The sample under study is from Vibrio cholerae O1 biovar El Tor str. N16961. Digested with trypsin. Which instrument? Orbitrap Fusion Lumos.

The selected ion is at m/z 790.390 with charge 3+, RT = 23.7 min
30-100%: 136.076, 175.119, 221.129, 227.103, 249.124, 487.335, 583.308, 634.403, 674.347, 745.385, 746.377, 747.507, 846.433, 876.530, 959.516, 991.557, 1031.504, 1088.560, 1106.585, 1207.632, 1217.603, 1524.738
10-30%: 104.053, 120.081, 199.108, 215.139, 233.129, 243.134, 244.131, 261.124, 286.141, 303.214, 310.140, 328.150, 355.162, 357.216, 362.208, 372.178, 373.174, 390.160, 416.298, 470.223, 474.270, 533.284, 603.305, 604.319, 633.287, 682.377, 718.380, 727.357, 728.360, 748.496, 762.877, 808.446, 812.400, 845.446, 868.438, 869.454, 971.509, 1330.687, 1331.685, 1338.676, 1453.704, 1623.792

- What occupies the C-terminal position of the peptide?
  The residue is arginine (R).

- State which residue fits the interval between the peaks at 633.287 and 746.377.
  The peaks are 113.090 apart, matching leucine or isoleucine (L/I) with residue mass 113.084.

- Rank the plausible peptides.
  #1 YPETAALVADMTDDEIFALKR (90%)

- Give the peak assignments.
  175.119,y1
303.214,y2
416.298,y3
487.335,y4
634.403,y5
876.530,y7
991.557,y8
1106.585,y9
1207.632,y10
604.319,y10 2+
1338.676,y11
1453.704,y12
727.357,y12 2+
1524.738,y13
762.877,y13 2+
1623.792,y14
812.400,y14 2+
261.124,b2
633.287,b6
746.377,b7
845.446,b8
1031.504,b10
728.360,b7-H2O
233.129,a2
718.380,a7
199.108,internal-PE-CO
215.139,internal-EI-CO
227.103,internal-PE
243.134,internal-EI
244.131,internal-TAA
286.141,internal-VAD
310.140,internal-PET-H2O
328.150,internal-PET
357.216,internal-TAAL
373.174,internal-ETAA
470.223,internal-PETAA
583.308,internal-PETAAL
104.053,immonium M
120.081,immonium F
136.076,immonium Y

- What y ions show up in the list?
  y1, y2, y3, y4, y5, y7, y8, y9, y10, y11, y12, y13 and y14.